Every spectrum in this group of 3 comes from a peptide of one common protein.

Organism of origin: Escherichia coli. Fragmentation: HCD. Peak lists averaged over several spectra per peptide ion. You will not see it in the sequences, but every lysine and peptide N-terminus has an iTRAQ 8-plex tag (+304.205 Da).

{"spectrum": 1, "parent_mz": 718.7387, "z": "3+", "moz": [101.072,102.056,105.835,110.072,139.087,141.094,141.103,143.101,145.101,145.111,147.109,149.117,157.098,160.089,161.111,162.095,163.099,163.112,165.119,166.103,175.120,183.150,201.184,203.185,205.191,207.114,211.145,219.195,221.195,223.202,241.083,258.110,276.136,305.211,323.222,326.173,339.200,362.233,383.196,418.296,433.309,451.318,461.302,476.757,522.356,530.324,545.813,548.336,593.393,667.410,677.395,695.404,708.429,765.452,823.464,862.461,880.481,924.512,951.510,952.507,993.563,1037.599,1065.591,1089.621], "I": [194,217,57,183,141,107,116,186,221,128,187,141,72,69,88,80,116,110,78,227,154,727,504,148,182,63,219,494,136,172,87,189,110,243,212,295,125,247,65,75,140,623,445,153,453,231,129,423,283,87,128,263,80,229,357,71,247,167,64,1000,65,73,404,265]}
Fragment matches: 451.318 [y1 +K], 522.356 [y2 +A], 593.393 [y3 +A], 1089.621 [y8], 362.233 [b1 +G], 461.302 [b2 +V], 548.336 [b3 +S], 695.404 [b4 +F], 823.464 [b5 +Q], 952.507 [b6 +E], 1065.591 [b7 +L], 862.461 [y6-NH3], 530.324 [b3-H2O], 677.395 [b4-H2O], 433.309 [a2], 667.410 [a4], 924.512 [a6], 1037.599 [a7], 326.173 [internal PID], 383.196 [internal PIDG], 101.072 [imm Q], 102.056 [imm E], 305.211 [whole tag]
Peptide matches:
  GVSFQELPIDGNAAK (confidence 99%)

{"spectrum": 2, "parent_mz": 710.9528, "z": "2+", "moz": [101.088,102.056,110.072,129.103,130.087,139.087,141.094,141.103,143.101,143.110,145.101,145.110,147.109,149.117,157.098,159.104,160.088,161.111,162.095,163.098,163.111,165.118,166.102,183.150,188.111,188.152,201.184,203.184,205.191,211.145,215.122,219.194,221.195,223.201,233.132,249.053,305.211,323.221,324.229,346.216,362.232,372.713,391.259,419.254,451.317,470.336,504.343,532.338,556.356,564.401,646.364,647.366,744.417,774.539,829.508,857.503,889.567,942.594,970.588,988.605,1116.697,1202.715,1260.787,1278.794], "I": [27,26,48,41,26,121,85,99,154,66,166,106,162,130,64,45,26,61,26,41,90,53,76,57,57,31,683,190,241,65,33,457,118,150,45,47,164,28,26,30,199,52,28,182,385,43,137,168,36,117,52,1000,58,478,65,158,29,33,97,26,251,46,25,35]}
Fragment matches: 451.317 [y1 +K], 564.401 [y2 +L], 774.539 [y4 +PL], 889.567 [y5 +D], 362.232 [b1 +G], 419.254 [b2 +G], 532.338 [b3 +L], 647.366 [b4 +D], 744.417 [b5 +P], 857.503 [b6 +L], 970.588 [b7 +L], 391.259 [a2], 504.343 [a3], 829.508 [a6], 942.594 [a7], 324.229 [internal PLL], 305.211 [whole tag]
Peptide matches:
  GGLDPLLK (confidence 99%)

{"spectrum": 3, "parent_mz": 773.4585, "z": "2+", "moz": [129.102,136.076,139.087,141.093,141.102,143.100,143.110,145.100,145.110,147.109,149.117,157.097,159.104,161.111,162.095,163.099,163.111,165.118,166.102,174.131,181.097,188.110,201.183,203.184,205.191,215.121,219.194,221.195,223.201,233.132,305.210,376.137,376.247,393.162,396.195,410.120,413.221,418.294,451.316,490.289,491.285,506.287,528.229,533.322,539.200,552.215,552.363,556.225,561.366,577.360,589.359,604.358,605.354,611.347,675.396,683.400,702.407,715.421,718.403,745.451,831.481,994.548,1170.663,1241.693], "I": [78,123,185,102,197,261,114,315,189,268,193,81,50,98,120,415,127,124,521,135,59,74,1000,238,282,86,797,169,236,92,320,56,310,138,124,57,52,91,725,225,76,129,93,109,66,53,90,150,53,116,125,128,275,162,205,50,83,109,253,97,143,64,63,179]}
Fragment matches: 451.316 [y1 +K], 552.363 [y2 +T], 715.421 [y3 +Y], 1170.663 [y7], 376.247 [b1 +A], 490.289 [b2 +N], 589.359 [b3 +V], 718.403 [b4 +E], 831.481 [b5 +I], 994.548 [b6 +Y], 561.366 [a3], 136.076 [imm Y], 305.210 [whole tag], 491.285 [b2 iso1]
Peptide matches:
  ANVEIYTK (confidence 99%)

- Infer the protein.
  Glutaredoxin 3 (grxC, P0AC62).

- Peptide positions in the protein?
  ANVEIYTK (2-9), GVSFQELPIDGNAAK (26-40), GGLDPLLK (76-83).

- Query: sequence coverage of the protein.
  31 of 83 residues; coverage 37%.